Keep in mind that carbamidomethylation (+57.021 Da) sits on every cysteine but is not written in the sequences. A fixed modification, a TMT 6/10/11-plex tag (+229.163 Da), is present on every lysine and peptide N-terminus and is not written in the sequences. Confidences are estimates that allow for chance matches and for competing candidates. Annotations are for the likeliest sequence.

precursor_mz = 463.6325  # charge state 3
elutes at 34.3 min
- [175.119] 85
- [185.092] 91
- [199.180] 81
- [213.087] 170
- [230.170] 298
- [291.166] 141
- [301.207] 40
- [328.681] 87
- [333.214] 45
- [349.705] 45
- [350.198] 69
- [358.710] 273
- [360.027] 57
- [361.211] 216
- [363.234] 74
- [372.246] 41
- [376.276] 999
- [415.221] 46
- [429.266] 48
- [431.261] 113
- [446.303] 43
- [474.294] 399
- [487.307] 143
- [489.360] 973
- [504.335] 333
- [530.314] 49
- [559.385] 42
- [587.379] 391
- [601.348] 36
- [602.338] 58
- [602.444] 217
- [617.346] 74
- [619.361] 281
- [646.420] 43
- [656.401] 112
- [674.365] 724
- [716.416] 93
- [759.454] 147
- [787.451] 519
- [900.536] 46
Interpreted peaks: 376.276 [y1 +K], 489.360 [y2 +L], 602.444 [y3 +I], 301.207 [b1 +A], 372.246 [b2 +A], 429.266 [b3 +G], 530.314 [b4 +T], 617.346 [b5 +S], 674.365 [b6 +G], 787.451 [b7 +L], 900.536 [b8 +I], 759.454 [a7], 230.170 [whole tag]
Ranked matches:
1. AAGTSGLILK	0.99
PTMs: only the fixed ones; Chemical formula: C57[13C]8H115N13[15N]2O17; Error: -3.4 ppm; Share of listed intensity explained: 54%; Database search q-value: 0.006; From protein: Inositol-trisphosphate 3-kinase A (Itpka, Q8R071); Residues: 198-207; Stretches of unproven order: none

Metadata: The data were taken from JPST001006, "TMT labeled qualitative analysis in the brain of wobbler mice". In terms of species, the sample is from Mus musculus. Conditions of this sample: material: brain; tmt mix: wobbler and wild type; fraction: 5. Enzyme used for proteolysis: trypsin. Measured on Q Exactive.